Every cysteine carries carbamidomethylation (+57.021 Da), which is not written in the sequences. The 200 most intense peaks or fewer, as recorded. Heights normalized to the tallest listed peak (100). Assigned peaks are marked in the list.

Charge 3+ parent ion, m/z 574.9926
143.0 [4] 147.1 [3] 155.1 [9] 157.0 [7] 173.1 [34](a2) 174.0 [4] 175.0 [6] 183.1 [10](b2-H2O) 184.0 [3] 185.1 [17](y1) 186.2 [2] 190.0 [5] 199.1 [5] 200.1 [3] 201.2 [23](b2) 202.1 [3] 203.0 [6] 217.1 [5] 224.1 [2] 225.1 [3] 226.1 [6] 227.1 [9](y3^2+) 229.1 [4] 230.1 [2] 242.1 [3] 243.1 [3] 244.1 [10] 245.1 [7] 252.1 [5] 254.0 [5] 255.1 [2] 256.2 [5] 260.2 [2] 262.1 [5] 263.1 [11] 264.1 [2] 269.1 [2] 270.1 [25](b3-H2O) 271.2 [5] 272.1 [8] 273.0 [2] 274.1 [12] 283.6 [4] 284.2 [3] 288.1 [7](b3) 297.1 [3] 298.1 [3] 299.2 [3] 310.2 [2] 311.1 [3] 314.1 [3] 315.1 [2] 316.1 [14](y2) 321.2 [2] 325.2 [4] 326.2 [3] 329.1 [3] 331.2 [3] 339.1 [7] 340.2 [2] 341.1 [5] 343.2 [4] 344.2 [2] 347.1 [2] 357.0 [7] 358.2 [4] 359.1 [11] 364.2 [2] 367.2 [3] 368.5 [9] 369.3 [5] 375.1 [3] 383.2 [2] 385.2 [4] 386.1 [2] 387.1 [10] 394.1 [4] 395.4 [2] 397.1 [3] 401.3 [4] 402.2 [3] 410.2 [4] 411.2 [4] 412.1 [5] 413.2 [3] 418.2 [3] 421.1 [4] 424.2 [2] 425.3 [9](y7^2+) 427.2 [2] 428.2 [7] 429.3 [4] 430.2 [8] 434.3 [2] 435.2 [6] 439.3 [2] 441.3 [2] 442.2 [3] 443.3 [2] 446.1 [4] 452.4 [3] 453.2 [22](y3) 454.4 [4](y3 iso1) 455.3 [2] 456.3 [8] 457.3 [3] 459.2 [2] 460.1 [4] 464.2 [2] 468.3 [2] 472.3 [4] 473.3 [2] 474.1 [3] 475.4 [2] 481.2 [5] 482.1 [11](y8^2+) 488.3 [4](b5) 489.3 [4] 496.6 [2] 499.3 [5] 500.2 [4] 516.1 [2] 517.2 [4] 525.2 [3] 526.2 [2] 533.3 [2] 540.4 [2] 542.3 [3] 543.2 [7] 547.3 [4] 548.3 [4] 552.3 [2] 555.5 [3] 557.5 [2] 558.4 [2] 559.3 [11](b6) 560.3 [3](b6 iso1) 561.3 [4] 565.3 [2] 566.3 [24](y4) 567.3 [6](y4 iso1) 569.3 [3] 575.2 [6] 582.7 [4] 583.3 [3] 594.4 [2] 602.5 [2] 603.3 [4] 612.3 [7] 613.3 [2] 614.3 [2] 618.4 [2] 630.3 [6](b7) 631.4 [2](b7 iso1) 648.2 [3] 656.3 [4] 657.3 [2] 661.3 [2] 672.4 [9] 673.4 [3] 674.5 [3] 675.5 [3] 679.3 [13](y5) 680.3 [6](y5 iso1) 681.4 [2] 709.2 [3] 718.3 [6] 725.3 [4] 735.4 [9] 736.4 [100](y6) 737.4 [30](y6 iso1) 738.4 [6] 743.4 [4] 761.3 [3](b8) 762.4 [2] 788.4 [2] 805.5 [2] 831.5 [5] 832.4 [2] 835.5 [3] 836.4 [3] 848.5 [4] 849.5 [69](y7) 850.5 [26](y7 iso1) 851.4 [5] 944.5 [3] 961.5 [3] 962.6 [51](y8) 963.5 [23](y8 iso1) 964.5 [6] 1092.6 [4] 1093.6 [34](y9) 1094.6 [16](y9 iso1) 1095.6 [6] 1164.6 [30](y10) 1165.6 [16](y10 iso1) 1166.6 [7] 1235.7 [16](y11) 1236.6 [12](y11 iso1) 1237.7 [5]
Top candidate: LSSSLAAMLIGILHMR[Label:13C(6)15N(4)]
Estimated confidence: confident
Modifications: a heavy SILAC label on R16
Chemical formula: C69[13C]6H133N17[15N]4O20S2
Intensity explained: 51%
Bond coverage: 13 of 15
Observed mass: 1721.956 Da

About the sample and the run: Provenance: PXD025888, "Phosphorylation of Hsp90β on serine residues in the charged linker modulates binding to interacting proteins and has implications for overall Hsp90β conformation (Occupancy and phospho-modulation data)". The sample material stems from Homo sapiens. The mass spectrometer used for acquisition was Orbitrap Fusion. Fragment masses are of low resolution, good to about 0.5 m/z.